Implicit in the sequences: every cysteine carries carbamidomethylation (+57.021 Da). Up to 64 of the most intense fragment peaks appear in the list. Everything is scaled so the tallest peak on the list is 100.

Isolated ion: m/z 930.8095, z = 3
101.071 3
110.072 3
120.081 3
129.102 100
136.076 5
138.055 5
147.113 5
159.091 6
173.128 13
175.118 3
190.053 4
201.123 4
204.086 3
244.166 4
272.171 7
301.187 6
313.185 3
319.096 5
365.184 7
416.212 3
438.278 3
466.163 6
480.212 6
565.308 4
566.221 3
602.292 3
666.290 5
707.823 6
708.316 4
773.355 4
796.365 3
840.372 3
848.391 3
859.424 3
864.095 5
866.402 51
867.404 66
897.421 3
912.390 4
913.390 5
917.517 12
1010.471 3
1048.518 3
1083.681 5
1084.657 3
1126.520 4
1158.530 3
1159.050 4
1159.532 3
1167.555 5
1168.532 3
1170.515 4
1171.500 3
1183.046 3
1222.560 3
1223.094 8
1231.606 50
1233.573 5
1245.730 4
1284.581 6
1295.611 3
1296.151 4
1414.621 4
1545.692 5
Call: SLKPLARPPGLDMPFCNTTEFRDK
Assignment confidence: 0.90
Modified residues: only the fixed ones; Molecular formula: C123H196N34O36S2; Calculated mass: 2789.3993 Da; Error: +2.6 ppm; Explained intensity: 43%; Neutral mass: 2789.407 Da; Order not fixed by the main ion series: S1-L2, P4-L5, A6-D12, P14-F15, N17-E20, F21-D23
Interpreted peaks:
mz,ion
129.102,y1-H2O
1231.606,y21++
173.128,a2
1223.094,y21-NH3++
707.823,y11++
864.095,y22+++
1545.692,y12
147.113,y1
773.355,y12++
201.123,b2
1170.515,y9
565.308,y4
1126.520,y19++
1245.730,b12
1414.621,y11
1010.471,y8
438.278,int. PLAR
120.081,immonium F

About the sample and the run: The analysed material came from Homo sapiens. Conditions of this sample: material: ejaculated spermatozoa. The proteins had been digested by trypsin. For these spectra the fragmentation method was HCD.